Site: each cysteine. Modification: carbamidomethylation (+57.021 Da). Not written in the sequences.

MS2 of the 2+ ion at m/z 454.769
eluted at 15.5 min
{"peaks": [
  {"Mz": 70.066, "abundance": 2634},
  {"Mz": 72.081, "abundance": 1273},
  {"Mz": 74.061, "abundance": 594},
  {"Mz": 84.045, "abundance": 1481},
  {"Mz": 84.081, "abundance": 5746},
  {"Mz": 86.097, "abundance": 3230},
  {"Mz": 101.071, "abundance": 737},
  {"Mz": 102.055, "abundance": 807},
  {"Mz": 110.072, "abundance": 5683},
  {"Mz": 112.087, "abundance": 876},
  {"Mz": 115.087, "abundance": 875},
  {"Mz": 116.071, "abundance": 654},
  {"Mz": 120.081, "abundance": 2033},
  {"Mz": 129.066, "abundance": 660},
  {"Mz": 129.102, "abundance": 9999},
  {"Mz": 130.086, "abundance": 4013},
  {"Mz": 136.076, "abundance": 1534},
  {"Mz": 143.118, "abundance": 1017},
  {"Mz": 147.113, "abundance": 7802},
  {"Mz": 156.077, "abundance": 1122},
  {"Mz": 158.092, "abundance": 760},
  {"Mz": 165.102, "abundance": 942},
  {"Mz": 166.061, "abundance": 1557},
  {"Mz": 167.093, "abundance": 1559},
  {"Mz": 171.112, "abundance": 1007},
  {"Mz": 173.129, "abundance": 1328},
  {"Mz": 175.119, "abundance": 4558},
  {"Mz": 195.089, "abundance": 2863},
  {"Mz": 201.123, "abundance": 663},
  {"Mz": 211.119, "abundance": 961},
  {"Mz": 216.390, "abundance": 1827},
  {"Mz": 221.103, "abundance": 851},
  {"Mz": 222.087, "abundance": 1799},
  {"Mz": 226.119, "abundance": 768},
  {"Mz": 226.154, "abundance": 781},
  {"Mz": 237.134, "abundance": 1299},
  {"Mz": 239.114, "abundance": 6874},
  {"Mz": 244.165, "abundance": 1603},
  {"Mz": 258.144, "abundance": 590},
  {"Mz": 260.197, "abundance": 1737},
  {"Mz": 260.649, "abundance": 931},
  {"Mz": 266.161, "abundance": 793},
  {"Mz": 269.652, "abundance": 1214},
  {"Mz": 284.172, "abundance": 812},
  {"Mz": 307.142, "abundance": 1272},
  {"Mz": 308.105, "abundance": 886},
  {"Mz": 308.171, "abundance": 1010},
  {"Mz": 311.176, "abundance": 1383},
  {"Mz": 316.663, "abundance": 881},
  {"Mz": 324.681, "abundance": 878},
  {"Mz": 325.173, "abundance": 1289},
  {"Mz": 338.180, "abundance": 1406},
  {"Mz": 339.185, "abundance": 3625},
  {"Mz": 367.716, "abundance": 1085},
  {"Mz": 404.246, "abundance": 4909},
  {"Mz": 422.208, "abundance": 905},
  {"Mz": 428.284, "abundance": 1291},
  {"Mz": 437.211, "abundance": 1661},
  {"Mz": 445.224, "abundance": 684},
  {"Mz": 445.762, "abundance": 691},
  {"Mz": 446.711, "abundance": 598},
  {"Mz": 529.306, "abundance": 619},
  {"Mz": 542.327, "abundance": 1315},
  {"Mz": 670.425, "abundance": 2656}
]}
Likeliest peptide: THKNPALK
Match probability: 99%
Modified residues: none; Bonds covered: 6 of 7; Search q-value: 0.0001; Protein match: Adenylyl cyclase-associated protein 1 (Cap1, P40124); Taxon: Mus musculus; Residues the ladder does not order: P5-A6
Fragment matches: {"70.066": "immonium P", "74.061": "a1", "84.081": "immonium K-NH3", "86.097": "immonium L/I", "110.072": "immonium H", "129.102": "y1-H2O", "130.086": "y1-NH3", "147.113": "y1", "211.119": "a2", "221.103": "b2-H2O", "239.114": "b2", "260.197": "y2", "316.663": "b6-NH3^2", "325.173": "b6^2", "404.246": "y7^2", "428.284": "y4", "445.762": "prec-H2O^2", "542.327": "y5", "670.425": "y6"}

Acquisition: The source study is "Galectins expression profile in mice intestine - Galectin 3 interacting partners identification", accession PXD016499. Sample source (organism): Mus musculus. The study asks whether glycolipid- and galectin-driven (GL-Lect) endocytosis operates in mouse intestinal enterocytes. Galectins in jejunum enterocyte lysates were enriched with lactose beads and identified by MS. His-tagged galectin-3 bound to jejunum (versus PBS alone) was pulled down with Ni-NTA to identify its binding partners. Sample details: strain: C57BL/6; material: jejunum enterocytes. The sample was digested using trypsin. MS/MS fragmentation: HCD.